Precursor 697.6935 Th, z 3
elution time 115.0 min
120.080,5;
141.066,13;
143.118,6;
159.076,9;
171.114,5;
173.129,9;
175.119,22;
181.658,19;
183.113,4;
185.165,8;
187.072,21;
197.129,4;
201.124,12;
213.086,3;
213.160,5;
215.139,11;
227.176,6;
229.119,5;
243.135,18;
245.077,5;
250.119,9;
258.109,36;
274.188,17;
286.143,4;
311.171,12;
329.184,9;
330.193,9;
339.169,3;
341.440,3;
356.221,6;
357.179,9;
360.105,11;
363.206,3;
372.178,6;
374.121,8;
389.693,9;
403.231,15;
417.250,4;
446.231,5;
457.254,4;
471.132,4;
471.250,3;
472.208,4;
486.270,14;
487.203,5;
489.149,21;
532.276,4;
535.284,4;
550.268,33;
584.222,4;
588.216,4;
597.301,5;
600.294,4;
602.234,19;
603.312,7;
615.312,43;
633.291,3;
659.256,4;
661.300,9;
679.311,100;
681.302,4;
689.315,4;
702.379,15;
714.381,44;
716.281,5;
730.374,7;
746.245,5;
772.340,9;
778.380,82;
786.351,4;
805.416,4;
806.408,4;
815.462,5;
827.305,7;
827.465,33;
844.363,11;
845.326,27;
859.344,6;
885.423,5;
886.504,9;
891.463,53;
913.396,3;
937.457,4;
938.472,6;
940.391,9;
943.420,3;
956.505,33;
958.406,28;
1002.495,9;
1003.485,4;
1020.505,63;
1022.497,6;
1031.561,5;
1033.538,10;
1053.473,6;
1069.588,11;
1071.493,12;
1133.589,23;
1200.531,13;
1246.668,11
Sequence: TVEVTADAASIM[+15.9949]AIVADIER
Probability: 0.90
Chemical formula: C88H151N23O33S
Precursor error: +1.0 ppm
Backbone bonds with an ion: 9 of 19
Residues the ladder does not order: T1-V2, E3-I11, I18-E19
Identified fragments:
m/z 173.129: a2
m/z 175.119: y1
m/z 183.113: b2-H2O
m/z 201.124: b2
m/z 417.250: y3
m/z 532.276: y4
m/z 603.312: y5
m/z 702.379: y6
m/z 815.462: y7
m/z 886.504: y8
m/z 937.457: y18-NH3²⁺
m/z 1033.538: y9
Likely also present: ADAVDDEELLELVEM[+15.9949]EVR, charge 3, m/z 697.67; its peaks: b2 187.072, b3 258.109, y2 274.188, b4 357.179, y3 403.231, b5 472.208, y4 550.268, y5 679.311, b7 716.281, y6 778.380, y7 891.463, b9 958.406, y8 1020.505, b10 1071.493, y9 1133.589, b11 1200.531, y10 1246.668

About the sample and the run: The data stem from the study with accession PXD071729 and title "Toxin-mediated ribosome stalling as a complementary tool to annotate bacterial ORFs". Sample species: Mycobacterium tuberculosis H37Rv. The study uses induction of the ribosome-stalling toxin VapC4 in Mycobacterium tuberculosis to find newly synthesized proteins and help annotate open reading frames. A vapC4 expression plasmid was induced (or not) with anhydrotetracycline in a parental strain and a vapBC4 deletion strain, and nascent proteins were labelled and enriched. Proteolysis: trypsin. MS instrument: Orbitrap Eclipse.